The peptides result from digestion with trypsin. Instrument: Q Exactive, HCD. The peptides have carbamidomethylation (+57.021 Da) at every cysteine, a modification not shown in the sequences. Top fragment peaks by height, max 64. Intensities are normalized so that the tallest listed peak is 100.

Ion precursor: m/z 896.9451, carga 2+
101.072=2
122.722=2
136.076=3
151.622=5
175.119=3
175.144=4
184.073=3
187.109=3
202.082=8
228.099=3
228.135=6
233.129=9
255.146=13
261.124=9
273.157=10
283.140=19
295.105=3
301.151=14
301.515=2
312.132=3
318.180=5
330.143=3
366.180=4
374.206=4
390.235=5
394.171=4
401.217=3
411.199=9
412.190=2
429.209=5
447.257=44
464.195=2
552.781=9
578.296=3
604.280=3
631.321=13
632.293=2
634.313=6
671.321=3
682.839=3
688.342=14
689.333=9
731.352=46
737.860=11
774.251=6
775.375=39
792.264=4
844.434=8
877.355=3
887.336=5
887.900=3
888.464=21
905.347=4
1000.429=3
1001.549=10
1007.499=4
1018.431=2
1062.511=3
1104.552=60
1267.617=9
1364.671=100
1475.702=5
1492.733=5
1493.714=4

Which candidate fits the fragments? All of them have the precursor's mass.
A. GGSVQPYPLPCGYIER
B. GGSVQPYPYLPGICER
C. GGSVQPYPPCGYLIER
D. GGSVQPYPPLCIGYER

Answer B: GGSVQPYPYLPGICER. The b and y ions that match come to 13 for A, 16 for B, 13 for C and 13 for D.

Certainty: probable, 90%
What each peak is: imm(Q) at 101.072, imm(Y) at 136.076, y1 at 175.119, b3-H2O at 184.073, internal SV at 187.109, b3 at 202.082, internal VQ at 228.135, internal PY-CO at 233.129, internal PY at 261.124, a4 at 273.157, b4-H2O at 283.140, b4 at 301.151, internal PYL at 374.206, a5 at 401.217, b5-H2O at 411.199, b5 at 429.209, y3 at 464.195, y9++ at 552.781, y10++ at 634.313, b7-H2O at 671.321, y11++ at 682.839, b7 at 689.333, y6 at 731.352, y12-H2O++ at 737.860, y7 at 844.434, y8 at 1007.499, y9 at 1104.552, y10 at 1267.617, y11 at 1364.671, y12-NH3 at 1475.702, y12 at 1492.733